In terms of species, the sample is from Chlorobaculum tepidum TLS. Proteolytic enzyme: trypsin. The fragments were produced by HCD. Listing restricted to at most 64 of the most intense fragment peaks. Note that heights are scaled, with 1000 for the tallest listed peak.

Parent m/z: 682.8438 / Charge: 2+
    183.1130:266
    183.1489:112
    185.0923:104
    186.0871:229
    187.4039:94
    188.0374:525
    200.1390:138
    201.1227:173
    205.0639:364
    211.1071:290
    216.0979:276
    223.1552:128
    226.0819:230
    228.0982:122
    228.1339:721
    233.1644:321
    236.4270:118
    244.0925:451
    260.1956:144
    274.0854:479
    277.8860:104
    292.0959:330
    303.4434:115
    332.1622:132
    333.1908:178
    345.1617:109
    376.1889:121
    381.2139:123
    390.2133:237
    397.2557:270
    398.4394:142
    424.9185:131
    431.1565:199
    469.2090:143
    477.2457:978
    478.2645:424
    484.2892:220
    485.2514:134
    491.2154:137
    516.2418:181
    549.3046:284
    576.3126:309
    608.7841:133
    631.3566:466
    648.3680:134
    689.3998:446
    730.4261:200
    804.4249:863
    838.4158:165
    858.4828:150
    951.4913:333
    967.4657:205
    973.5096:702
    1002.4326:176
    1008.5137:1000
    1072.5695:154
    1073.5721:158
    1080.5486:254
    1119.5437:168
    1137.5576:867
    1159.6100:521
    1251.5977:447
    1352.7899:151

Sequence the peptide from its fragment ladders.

The neutral mass calculated from the precursor m/z 682.8438 and charge 2+ is 1363.673 Da.

y ladder from the C-terminus, baseline water + proton = 19.018:
y2 333.1908: +314.1730 = a gap, perhaps K + W
y3 390.2133: +57.0225 = G
y4 477.2457: +87.0324 = S
y5 576.3126: +99.0669 = V
y6 689.3998: +113.0872 = L/I
y7 804.4249: +115.0251 = D
y8 951.4913: +147.0664 = F
y9 1008.5137: +57.0224 = G
y10 1137.5576: +129.0439 = E
y11 1251.5977: +114.0401 = N
Mass difference, last y ion to MH+: 113.08 = L/I

So far the sequence reads LNEGFDLVSG<gap 314.1730>, with masses in place of the unread parts. Any L could be I.

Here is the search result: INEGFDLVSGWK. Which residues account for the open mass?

314.1730 = WK (calculated 314.174)
Its calculated mass is 1363.677 Da, and the precursor gives 1363.673.

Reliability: almost certain
Peak assignments:
- 200.1390: a2+
- 211.1071: b2-NH3+
- 228.1339: b2+
- 333.1908: y2+
- 376.1889: internal-FDL
- 390.2133: y3+
- 477.2457: y4+
- 576.3126: y5+
- 689.3998: y6+
- 804.4249: y7+
- 951.4913: y8+
- 1008.5137: y9+
- 1119.5437: y10-H2O+
- 1137.5576: y10+
- 1251.5977: y11+